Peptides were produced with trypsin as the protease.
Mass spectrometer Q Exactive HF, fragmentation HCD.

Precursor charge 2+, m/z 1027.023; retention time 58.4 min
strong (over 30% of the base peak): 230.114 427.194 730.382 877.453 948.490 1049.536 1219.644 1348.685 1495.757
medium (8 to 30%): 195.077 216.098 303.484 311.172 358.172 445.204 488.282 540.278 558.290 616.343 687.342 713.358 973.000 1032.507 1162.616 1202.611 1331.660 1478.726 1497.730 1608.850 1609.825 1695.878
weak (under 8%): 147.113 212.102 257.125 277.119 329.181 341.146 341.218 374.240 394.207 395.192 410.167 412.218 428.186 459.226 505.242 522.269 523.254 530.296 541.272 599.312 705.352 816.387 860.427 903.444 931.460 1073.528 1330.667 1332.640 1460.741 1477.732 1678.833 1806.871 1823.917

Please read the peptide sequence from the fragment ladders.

Precursor m/z = 1027.023, charge = 2+, neutral mass = 2052.031 Da.

We read the y series from the C-terminus, starting from water plus a proton (19.018):
y1 147.113: +128.095 = K
y3 374.240: +227.127 = perhaps A + R, or L/I + N, or Q + V (order unknown)
y4 488.282: +114.042 = N
y5 616.343: +128.061 = Q
y6 730.382: +114.039 = N
y7 877.453: +147.071 = F
y8 948.490: +71.037 = A
y9 1049.536: +101.046 = T
y10 1162.616: +113.080 = L/I
y11 1219.644: +57.028 = G
y12 1348.685: +129.041 = E
y13 1495.757: +147.072 = F
y14 1608.850: +113.093 = L/I
y15 1695.878: +87.028 = S
y16 1823.917: +128.039 = Q
From the final y ion to the full peptide (MH+): 229.12 = perhaps Q + T (order unknown)

b series, N-terminal residue first, counted from a proton (1.007):
b2 230.114: +229.107 = perhaps Q + T (order unknown)
b3 358.172: +128.058 = Q
b4 445.204: +87.032 = S
b5 558.290: +113.086 = L/I
b6 705.352: +147.062 = F

These singly charged ions give only part of the sequence: [229.107]QSLFEGLTAFNQN[227.127]K. Any L could be I.

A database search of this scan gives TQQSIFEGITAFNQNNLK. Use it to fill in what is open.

229.107 Da is TQ, whose residues add up to 229.106.
227.127 Da is NL, whose residues add up to 227.127.
Calculated mass 2052.028 Da; observed 2052.031 Da.

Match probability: 99%
Annotation: 147.113 = y1 | 212.102 = b2-H2O | 216.098 = int(QS) | 230.114 = b2 | 257.125 = int(QQ) | 277.119 = int(FE) | 311.172 = int(QSI-H2O) | 329.181 = int(QSI) | 341.146 = b3-NH3 | 358.172 = b3 | 374.240 = y3 | 427.194 = b4-H2O | 445.204 = b4 | 488.282 = y4 | 530.296 = a5 | 540.278 = b5-H2O | 558.290 = b5 | 599.312 = y5-NH3 | 616.343 = y5 | 687.342 = b6-H2O | 705.352 = b6 | 713.358 = y6-NH3 | 730.382 = y6 | 816.387 = b7-H2O | 860.427 = y7-NH3 | 877.453 = y7 | 931.460 = y8-NH3 | 948.490 = y8 | 1032.507 = y9-NH3 | 1049.536 = y9 | 1162.616 = y10 | 1202.611 = y11-NH3 | 1219.644 = y11 | 1330.667 = y12-H2O | 1331.660 = y12-NH3 | 1348.685 = y12 | 1477.732 = y13-H2O | 1478.726 = y13-NH3 | 1495.757 = y13 | 1608.850 = y14 | 1678.833 = y15-NH3 | 1695.878 = y15 | 1823.917 = y16